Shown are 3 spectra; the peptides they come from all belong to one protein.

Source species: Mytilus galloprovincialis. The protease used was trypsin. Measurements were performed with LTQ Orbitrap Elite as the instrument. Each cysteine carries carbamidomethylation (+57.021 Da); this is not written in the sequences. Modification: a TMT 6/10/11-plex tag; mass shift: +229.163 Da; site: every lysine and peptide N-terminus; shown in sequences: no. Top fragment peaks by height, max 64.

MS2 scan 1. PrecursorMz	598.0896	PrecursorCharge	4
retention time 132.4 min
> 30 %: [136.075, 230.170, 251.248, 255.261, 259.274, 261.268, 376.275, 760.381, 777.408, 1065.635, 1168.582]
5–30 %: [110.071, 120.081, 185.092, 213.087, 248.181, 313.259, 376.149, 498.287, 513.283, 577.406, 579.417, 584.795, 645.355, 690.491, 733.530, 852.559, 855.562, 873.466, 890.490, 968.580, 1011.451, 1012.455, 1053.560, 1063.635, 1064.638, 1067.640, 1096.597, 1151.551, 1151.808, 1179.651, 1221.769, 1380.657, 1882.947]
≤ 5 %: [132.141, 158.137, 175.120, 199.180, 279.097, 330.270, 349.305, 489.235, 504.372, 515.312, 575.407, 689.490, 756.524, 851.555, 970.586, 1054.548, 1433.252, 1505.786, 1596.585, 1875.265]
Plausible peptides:
  REFDLYDPDYLKK, 99%
Identified fragments: 777.408 [b4] | 136.075 [imm Y] | 1168.582 [b7] | 230.170 [whole tag] | 760.381 [b4-NH3] | 376.275 [y1] | 873.466 [b5-NH3] | 1221.769 [y6] | 890.490 [b5] | 1380.657 [b9] | 120.081 [imm F] | 498.287 [b2-NH3] | 1151.551 [b7-NH3] | 584.795 [b7^2] | 376.149 [internal YDP] | 733.530 [y2] | 1053.560 [b6] | 645.355 [b3-NH3] | 489.235 [internal LYDP] | 515.312 [b2]

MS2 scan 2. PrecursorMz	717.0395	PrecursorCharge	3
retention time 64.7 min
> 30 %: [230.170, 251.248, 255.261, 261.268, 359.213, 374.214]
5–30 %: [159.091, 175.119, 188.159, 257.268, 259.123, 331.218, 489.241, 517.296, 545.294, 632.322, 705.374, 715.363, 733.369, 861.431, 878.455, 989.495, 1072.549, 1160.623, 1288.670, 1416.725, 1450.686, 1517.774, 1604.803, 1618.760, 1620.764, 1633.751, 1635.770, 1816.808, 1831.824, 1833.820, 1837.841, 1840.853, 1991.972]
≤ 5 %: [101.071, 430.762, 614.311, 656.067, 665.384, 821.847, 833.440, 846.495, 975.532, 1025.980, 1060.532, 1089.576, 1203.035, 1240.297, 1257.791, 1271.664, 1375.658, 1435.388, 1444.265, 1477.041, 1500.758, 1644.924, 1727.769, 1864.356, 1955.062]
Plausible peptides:
  EWSTQQANEKDQAR, 99%
Identified fragments: 374.214 [y3] | 230.170 [whole tag] | 359.213 [b1] | 1160.623 [y8] | 632.322 [b3] | 861.431 [b5] | 159.091 [imm W] | 545.294 [b2] | 331.218 [a1] | 733.369 [b4] | 175.119 [y1] | 1288.670 [y9] | 715.363 [b4-H2O] | 989.495 [b6] | 517.296 [a2] | 1604.803 [y12] | 1517.774 [y11] | 1072.549 [y7-NH3] | 705.374 [a4] | 489.241 [y4] | 1416.725 [y10] | 846.495 [y5] | 614.311 [b3-H2O] | 975.532 [y6] | 1500.758 [y11-NH3] | 1271.664 [y9-NH3] | 1089.576 [y7] | 1060.532 [b7] | 101.071 [imm Q]

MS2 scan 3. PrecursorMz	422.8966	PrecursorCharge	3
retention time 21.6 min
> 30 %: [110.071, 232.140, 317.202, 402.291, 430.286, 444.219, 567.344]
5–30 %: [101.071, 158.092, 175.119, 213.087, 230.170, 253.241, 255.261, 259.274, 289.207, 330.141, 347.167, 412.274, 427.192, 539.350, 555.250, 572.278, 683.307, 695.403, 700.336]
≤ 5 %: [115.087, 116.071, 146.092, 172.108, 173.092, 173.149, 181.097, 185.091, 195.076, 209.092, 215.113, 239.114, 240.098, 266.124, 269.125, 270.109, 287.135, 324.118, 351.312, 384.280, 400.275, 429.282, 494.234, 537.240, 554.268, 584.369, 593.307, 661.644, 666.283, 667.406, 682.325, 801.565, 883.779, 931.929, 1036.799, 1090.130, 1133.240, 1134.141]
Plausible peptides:
  SLHQQPDGR, 99%
Identified fragments: 110.071 [imm H] | 430.286 [b2] | 232.140 [y2] | 317.202 [b1] | 567.344 [b3] | 402.291 [a2] | 444.219 [y4] | 539.350 [a3] | 101.071 [imm Q] | 555.250 [y5-NH3] | 700.336 [y6] | 683.307 [y6-NH3] | 427.192 [y4-NH3] | 347.167 [y3] | 572.278 [y5] | 175.119 [y1] | 289.207 [a1] | 695.403 [b4] | 158.092 [y1-NH3] | 330.141 [y3-NH3] | 230.170 [whole tag] | 213.087 [internal PD] | 412.274 [b2-H2O] | 215.113 [y2-NH3] | 682.325 [y6-H2O] | 554.268 [y5-H2O] | 270.109 [internal PDG] | 266.124 [internal HQ] | 185.091 [internal PD-CO] | 667.406 [a4]

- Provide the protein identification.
  RIB43A-like with coiled-coils protein 2 (MGAL_10B031858, A0A8B6FBZ7).

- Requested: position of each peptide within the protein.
  SLHQQPDGR (100-108), REFDLYDPDYLKK (109-121), EWSTQQANEKDQAR (162-175).

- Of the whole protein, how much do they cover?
  36 of 379 residues; coverage 9%.